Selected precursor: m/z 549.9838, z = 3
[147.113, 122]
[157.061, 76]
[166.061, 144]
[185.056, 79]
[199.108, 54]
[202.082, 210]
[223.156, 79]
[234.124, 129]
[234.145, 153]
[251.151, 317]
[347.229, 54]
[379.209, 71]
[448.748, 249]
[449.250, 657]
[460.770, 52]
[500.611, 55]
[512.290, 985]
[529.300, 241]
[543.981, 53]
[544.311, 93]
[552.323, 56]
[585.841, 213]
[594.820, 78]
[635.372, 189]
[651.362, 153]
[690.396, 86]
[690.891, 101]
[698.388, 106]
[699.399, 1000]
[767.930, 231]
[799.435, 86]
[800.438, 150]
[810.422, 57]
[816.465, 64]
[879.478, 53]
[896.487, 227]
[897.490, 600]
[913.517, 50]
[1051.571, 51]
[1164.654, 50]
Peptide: IHQIRSPPQLMLSK (confident, 99%)
Elemental formula: C73H126N22O19S
Precursor error: +0.3 ppm
Backbone bonds with an ion: 10 of 13
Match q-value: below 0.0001
Neutral mass: 1646.930 Da
Stretches of unproven order: I4-S6, P8-Q9
Interpreted peaks: 699.399 -> y12^2+, 512.290 -> y13^3+, 251.151 -> b2, 448.748 -> y8-NH3^2+, 529.300 -> b9^2+, 767.930 -> y13^2+, 896.487 -> y8-NH3, 585.841 -> b10^2+, 635.372 -> y11^2+, 234.145 -> y2, 651.362 -> b11^2+, 147.113 -> y1, 690.891 -> y12-NH3^2+, 544.311 -> precursor-NH3^3+, 799.435 -> y7-NH3, 690.396 -> y12-H2O^2+, 223.156 -> a2, 379.209 -> b3, 816.465 -> y7, 347.229 -> y3, 543.981 -> precursor-H2O^3+, 913.517 -> y8

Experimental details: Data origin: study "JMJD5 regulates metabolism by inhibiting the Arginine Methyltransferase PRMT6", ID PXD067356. The study's record names Homo sapiens and Mus musculus. PAC digest on HILIC beads (KingFisher) with trypsin; nanoLC on 25 cm Aurora C18 column, 70 min gradient; Orbitrap Fusion Lumos, DIA mode (45 windows). Conditions of this sample: genotype: JMJD5 catalytically dead mutant. Enzyme used for proteolysis: trypsin. Mass spectrometer: Orbitrap Fusion Lumos. Fragmentation method: HCD.